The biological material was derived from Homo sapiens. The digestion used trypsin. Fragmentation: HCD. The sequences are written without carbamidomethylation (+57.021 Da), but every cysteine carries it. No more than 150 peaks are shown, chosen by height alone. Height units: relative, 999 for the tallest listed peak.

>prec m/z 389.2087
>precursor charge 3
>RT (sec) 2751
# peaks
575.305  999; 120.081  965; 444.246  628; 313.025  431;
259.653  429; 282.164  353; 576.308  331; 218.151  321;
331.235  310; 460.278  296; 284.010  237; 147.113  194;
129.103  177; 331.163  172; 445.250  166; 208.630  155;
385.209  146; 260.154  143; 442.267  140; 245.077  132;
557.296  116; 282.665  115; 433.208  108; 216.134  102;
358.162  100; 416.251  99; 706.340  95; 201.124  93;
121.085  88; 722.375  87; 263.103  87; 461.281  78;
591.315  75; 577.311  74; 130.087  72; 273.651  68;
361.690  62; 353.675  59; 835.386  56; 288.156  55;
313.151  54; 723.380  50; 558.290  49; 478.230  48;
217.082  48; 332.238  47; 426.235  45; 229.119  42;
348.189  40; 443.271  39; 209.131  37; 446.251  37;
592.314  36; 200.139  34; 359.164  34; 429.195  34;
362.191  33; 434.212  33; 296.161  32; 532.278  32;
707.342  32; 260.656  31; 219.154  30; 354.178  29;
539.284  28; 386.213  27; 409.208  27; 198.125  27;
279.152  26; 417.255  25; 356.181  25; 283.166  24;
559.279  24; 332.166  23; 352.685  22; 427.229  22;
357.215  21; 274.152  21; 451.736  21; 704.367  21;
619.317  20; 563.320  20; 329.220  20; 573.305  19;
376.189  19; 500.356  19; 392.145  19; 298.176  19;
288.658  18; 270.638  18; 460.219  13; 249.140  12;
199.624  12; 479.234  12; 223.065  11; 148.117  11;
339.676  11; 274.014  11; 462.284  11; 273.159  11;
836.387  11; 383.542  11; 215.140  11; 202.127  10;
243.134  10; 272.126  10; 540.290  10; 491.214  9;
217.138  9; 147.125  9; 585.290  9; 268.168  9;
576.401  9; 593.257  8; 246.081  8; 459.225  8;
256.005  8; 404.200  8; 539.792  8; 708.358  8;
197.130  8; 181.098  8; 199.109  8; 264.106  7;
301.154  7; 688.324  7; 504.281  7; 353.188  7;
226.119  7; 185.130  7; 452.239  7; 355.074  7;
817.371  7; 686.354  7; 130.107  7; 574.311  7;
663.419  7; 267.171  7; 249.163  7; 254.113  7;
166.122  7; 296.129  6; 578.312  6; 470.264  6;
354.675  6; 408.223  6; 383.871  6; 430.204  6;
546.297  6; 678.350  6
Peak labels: 147.113 is y1; 218.151 is y2; 331.235 is y3; 166.122 is y3^2; 460.278 is y4; 575.305 is y5; 288.156 is y5^2; 722.375 is y6; 361.690 is y6^2; 216.134 is b2; 331.163 is b3; 444.246 is b4; 591.315 is b5; 296.161 is b5^2; 706.340 is b6; 353.675 is b6^2; 835.386 is b7; 129.103 is y1-18; 130.087 is y1-17; 200.139 is y2-18; 201.124 is y2-17; 442.267 is y4-18; 557.296 is y5-18; 279.152 is y5-18^2; 704.367 is y6-18; 352.685 is y6-18^2; 198.125 is b2-18; 199.109 is b2-17; 313.151 is b3-18; 426.235 is b4-18; 573.305 is b5-18; 817.371 is b7-18; 416.251 is a4; 563.320 is a5; 678.350 is a6; 185.130 is internal LA; 215.140 is internal Q[Deamidated]L-28; 217.082 is internal DQ[Deamidated]-28; 229.119 is internal DI; 243.134 is internal Q[Deamidated]L; 245.077 is internal DQ[Deamidated]; 263.103 is internal FD; 357.215 is internal KDI; 358.162 is internal DQ[Deamidated]L; 376.189 is internal DIF; 392.145 is internal FDQ[Deamidated]; 491.214 is internal DIFD; 504.281 is internal KDIF; 120.081 is imm. F; 121.085 is imm. F isotope; 130.107 is y1-18 isotope; 148.117 is y1 isotope; 202.127 is y2-17 isotope; 217.138 is b2 isotope; 219.154 is y2 isotope; 246.081 is internal DQ[Deamidated] isotope; 264.106 is internal FD isotope; 288.658 is y5^2 isotope; 332.166 is b3 isotope; 332.238 is y3 isotope; 353.188 is y6-18^2 isotope; 354.178 is b6^2 isotope; 359.164 is internal DQ[Deamidated]L isotope; 362.191 is y6^2 isotope; 417.255 is a4 isotope; 443.271 is y4-18 isotope; 445.250 is b4 isotope; 446.251 is b4 2nd isotope; 461.281 is y4 isotope; 462.284 is y4 2nd isotope; 574.311 is b5-18 isotope; 576.308 is y5 isotope; 577.311 is y5 2nd isotope; 578.312 is y5 3rd isotope; 592.314 is b5 isotope; 707.342 is b6 isotope; 723.380 is y6 isotope; 836.387 is b7 isotope
Sequence: SKDIFDQ[Deamidated]LAK (0.99)
Mods: deamidation on Q7
Molecular formula: C52H84N12O18
Monoisotopic mass: 1164.6027 Da
Explained intensity: 70%
Cleavages seen: 8 of 9
Protein: DNA replication licensing factor MCM3 (MCM3, P25205)
Organism: Homo sapiens
Measured neutral mass: 1164.604 Da